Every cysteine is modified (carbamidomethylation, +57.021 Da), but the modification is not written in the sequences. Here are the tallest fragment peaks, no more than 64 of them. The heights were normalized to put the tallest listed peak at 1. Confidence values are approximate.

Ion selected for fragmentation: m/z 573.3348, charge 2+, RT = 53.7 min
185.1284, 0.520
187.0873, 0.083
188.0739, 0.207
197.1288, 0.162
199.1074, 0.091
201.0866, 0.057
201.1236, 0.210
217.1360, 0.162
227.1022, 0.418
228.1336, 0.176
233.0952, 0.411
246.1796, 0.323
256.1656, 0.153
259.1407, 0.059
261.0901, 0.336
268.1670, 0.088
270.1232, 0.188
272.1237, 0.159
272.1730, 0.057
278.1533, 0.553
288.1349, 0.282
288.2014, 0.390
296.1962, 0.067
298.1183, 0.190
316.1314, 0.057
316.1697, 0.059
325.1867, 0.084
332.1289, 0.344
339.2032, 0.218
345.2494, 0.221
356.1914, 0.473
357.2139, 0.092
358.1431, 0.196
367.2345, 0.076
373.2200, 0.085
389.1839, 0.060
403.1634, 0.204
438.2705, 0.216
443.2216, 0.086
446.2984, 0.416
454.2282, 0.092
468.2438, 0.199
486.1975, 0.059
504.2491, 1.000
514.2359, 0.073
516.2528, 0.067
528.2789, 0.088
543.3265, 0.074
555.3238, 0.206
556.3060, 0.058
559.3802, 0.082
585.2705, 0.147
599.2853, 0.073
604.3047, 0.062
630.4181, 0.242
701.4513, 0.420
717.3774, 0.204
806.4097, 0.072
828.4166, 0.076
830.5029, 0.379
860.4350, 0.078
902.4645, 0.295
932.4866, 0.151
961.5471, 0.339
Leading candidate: AIMEAALTVVK
Match probability: 0.99
PTMs: none
Calculated mass: 1144.6526 Da
Mass error: +2.2 ppm
Intensity explained: 32%
Source protein: Pyruvate, phosphate dikinase (LMXM_11_1000, E9ANP4)
Precursor neutral mass: 1144.655 Da
Stretches of unproven order: A1-I2, V10-K11
Explained peaks: 185.1284 b2+ | 246.1796 y2+ | 256.1656 internal-AAL | 272.1237 internal-EAA | 316.1697 b3+ | 332.1289 internal-MEA | 345.2494 y3+ | 357.2139 internal-AALT | 403.1634 internal-MEAA | 446.2984 y4+ | 516.2528 b5+ | 559.3802 y5+ | 630.4181 y6+ | 701.4513 y7+ | 830.5029 y8+ | 961.5471 y9+

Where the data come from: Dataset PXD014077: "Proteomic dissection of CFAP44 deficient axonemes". The sample was taken from Leishmania mexicana MHOM/GT/2001/U1103. The sample: strain: MHOM/GT/2001/U1103 Cas9 T7; material: flagellar skeletons (axonemes) of promastigotes; genotype: parental (Cas9 T7); extract: detergent- and salt-insoluble flagellar skeleton fraction. Protein digestion was performed with trypsin. MS instrument: Q Exactive | fragmentation: HCD.